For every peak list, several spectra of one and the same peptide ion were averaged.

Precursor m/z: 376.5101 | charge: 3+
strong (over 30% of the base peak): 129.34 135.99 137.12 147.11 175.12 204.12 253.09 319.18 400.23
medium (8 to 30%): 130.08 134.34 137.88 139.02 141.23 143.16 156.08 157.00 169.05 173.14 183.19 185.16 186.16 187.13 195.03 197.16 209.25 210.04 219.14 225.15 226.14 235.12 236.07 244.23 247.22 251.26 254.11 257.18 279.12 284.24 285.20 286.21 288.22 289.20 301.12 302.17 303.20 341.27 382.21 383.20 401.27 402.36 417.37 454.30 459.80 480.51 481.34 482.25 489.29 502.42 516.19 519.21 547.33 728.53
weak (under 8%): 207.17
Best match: FDHFVYDGK - 0.99
Modified residues: none; Elemental formula: C54H70N12O15; Explained intensity: 37%
Explained peaks: 130.08 [y1-NH3], 135.99 [immonium Y], 147.11 [y1], 186.16 [y2-H2O], 204.12 [y2], 235.12 [a2], 319.18 [y3], 382.21 [b3-H2O], 400.23 [b3], 401.27 [b3 isotope], 482.25 [y4], 547.33 [b4]

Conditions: Sample origin: Zea mays. Precursor fragmentation: HCD. Low-resolution MS/MS; allow 0.5 m/z on fragment masses.